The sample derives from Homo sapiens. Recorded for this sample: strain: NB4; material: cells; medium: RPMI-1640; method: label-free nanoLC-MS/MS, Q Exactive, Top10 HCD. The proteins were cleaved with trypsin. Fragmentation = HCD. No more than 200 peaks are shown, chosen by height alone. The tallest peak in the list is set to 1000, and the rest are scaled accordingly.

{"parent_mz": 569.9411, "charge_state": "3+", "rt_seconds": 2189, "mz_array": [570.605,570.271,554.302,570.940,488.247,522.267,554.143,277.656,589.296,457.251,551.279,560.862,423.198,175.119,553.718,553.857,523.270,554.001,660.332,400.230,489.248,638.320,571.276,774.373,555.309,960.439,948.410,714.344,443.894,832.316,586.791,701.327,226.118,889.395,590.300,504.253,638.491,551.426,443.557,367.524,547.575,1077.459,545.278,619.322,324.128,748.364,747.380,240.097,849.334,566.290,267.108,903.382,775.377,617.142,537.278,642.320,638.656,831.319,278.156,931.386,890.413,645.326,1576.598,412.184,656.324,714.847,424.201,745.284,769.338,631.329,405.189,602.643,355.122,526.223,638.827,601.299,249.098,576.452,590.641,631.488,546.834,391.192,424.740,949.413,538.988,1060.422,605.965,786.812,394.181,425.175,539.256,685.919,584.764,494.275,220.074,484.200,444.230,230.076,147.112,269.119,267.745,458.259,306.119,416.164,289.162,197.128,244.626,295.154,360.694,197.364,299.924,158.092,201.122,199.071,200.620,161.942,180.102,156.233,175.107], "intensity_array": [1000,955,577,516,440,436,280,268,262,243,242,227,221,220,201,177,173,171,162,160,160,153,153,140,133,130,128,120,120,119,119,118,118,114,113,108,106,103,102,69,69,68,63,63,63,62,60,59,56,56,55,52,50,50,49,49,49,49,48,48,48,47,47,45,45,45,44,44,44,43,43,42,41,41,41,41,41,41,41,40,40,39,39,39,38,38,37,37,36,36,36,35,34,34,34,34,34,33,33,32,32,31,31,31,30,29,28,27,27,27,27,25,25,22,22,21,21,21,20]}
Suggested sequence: EHGVVPQADNATPSER as its M+1 isotope, probable
PTMs: none
Species: Homo sapiens
Precursor neutral mass: 1706.801 Da (M+1 peak)
Residues whose order the peaks leave open: E1-H2, S14-E15
Peak labels: 175.12 (y1), 391.19 (y3), 488.25 (y4), 244.63 (y4++), 589.30 (y5), 295.15 (y5++), 660.33 (y6), 774.37 (y7), 889.40 (y8), 960.44 (y9), 267.11 (b2), 324.13 (b3), 423.20 (b4), 522.27 (b5), 619.32 (b6), 747.38 (b7), 158.09 (y1-NH3), 642.32 (y6-H2O), 584.76 (y11-NH3++), 249.10 (b2-H2O), 306.12 (b3-H2O), 405.19 (b4-H2O), 504.25 (b5-H2O), 601.30 (b6-H2O), 494.28 (a5), 412.18 (internal-PQAD), 526.22 (internal-PQADN), 424.20 (b4 isotope), 489.25 (y4 isotope), 523.27 (b5 isotope), 590.30 (y5 isotope), 775.38 (y7 isotope)